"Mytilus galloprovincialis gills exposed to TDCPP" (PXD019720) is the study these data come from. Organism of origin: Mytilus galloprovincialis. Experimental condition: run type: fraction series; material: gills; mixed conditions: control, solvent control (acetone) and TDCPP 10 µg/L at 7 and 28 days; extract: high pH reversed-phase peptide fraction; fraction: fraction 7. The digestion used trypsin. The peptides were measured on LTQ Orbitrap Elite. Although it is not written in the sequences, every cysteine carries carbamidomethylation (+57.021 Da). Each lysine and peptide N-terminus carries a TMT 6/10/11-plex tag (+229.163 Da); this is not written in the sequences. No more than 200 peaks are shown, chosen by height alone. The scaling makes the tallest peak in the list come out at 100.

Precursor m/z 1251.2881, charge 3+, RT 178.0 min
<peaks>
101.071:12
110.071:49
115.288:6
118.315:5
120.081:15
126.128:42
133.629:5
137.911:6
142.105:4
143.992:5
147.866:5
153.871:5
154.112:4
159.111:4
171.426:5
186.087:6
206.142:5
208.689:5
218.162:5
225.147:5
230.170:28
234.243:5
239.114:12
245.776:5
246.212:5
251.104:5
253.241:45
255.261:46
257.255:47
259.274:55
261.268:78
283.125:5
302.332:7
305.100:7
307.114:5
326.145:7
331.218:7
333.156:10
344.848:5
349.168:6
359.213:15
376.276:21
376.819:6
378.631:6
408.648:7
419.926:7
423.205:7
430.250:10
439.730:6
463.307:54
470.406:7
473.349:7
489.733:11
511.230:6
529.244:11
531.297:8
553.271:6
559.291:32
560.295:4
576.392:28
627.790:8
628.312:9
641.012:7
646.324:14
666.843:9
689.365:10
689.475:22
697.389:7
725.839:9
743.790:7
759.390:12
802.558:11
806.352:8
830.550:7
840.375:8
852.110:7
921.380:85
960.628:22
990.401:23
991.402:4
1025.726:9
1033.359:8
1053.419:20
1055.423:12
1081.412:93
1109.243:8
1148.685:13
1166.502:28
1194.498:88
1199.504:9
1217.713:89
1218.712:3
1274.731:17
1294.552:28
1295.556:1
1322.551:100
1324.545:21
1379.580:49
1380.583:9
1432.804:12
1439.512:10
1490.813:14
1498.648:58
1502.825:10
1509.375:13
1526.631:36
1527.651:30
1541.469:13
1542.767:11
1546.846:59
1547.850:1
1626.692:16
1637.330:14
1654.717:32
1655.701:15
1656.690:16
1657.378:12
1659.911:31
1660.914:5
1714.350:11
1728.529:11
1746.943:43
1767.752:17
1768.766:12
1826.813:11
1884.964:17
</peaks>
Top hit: EAESCDCLQGFQLTHSLGGGTGS(-h2o)GMGTLLISK
Match confidence: good, 90%
Alternative assignments: none found
Modified residues: dehydration on S23
Formula: C153[13C]8H261N41[15N]2O53S3
Calculated mass: 3750.8421 Da
Mass error: +0.1 ppm
Backbone bonds with an ion: 23 of 31
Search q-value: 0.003
Neutral mass: 3750.842 Da
Identified fragments: 101.071 imm(Q), 110.071 imm(H), 120.081 imm(F), 126.128 reporter ion, 186.087 int QG, 230.170 tag ion, 239.114 int TH, 326.145 int THS, 331.218 a1, 333.156 int QGF, 359.213 b1, 376.276 y1, 430.250 b2, 463.307 y2, 531.297 a3, 559.291 b3, 560.295 b3 isotope, 576.392 y3, 628.312 b4-H2O, 646.324 b4, 689.475 y4, 802.558 y5, 806.352 b5, 921.380 b6, 960.628 y7, 1053.419 a7, 1081.412 b7, 1148.685 y9, 1166.502 a8, 1194.498 b8, 1217.713 y10, 1218.712 y10 isotope, 1274.731 y11, 1294.552 a9, 1295.556 a9 isotope, 1322.551 b9, 1379.580 b10, 1380.583 b10 isotope, 1432.804 y13, 1498.648 a11, 1526.631 b11, 1546.846 y15, 1547.850 y15 isotope, 1654.717 b12